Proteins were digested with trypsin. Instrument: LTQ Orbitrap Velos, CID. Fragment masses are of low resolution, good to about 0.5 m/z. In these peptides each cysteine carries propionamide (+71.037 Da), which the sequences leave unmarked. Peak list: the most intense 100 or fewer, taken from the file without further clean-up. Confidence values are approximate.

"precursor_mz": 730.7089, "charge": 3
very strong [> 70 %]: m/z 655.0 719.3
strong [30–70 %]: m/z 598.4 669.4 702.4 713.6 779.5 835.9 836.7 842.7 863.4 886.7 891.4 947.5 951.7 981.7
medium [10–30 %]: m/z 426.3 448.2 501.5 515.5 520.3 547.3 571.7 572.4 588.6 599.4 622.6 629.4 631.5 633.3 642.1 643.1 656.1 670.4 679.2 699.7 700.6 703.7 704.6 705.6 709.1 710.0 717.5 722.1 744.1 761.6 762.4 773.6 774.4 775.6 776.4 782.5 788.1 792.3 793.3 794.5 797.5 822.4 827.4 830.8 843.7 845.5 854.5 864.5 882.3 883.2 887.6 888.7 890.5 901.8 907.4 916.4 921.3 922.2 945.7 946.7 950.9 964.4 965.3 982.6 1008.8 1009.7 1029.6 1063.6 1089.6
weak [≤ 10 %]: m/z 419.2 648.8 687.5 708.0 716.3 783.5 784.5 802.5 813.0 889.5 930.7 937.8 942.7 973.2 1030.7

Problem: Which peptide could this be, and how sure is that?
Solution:
#1 RAM(+15.99)IEDIAILTGGEAITEDR, probability 99%

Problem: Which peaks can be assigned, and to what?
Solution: 419.2 is y3; 520.3 is y4; 622.6 is b11^2; 633.3 is y5; 744.1 is b14^2; 779.5 is b15^2; 835.9 is b16^2; 845.5 is b7; 886.7 is b17^2; 890.5 is y8; 916.4 is b8; 947.5 is y9; 1029.6 is b9; 1030.7 is b9 isotope

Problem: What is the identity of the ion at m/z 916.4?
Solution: mz=916.4; ion=b8; description=the first 8 residues (RAMIEDIA), charge 1+

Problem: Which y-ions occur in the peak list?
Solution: y3, y4, y5, y8 and y9.

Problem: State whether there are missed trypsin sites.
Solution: Missed after R1; count 1.